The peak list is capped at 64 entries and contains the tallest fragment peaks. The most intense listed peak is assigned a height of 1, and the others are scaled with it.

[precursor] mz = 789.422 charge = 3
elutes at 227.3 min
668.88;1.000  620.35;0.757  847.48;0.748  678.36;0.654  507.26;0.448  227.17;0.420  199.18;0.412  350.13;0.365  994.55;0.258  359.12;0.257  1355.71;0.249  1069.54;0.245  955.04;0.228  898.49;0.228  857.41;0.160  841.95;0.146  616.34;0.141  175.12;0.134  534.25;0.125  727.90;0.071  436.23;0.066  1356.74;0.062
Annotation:
y1 175.12
b4 359.12
y6 616.34
y13++ 678.36
y14++ 727.90
y16++ 841.95
y17++ 898.49
y18++ 955.04
y13 1355.71
Best candidate: DGADVLLLDVPQASKDLDALAAR (very likely)
Modified residues: none; Calculated mass: 2365.2489 Da; Backbone bonds with an ion: 8 of 22; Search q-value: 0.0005; Observed mass: 2365.244 Da; Order not fixed by the main ion series: D1-D4, L8-D9, P11-L17, D18-A22

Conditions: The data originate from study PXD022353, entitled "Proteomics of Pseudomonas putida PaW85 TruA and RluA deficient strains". The sample was taken from Pseudomonas putida KT2440. Conditions of this sample: strain: PaW85 (KT2440 isogenic); material: whole cells; genotype: wild type; medium: M9 glucose + casamino acids; time: mid-log phase. Proteins were cut into peptides with trypsin. Acquisition instrument: LTQ Orbitrap XL.